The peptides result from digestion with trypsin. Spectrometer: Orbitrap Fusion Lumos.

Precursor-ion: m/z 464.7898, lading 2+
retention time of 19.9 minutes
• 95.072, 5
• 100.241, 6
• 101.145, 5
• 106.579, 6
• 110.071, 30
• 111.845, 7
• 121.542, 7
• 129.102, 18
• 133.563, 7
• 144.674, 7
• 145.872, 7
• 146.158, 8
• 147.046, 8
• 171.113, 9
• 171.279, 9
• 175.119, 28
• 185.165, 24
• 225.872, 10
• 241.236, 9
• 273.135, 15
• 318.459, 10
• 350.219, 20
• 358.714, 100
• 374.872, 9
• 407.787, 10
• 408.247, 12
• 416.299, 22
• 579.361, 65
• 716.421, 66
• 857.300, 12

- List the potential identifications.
  LVHYLKR - high

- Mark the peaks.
  - y1, 175.119
- y3, 416.299
- y4, 579.361
- y5, 716.421
- y5^2, 358.714
- y6^2, 408.247
- b3, 350.219
- a2, 185.165
- immonium H, 110.071

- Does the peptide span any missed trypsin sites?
  It contains 1, located after K6.

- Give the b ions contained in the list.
  b3.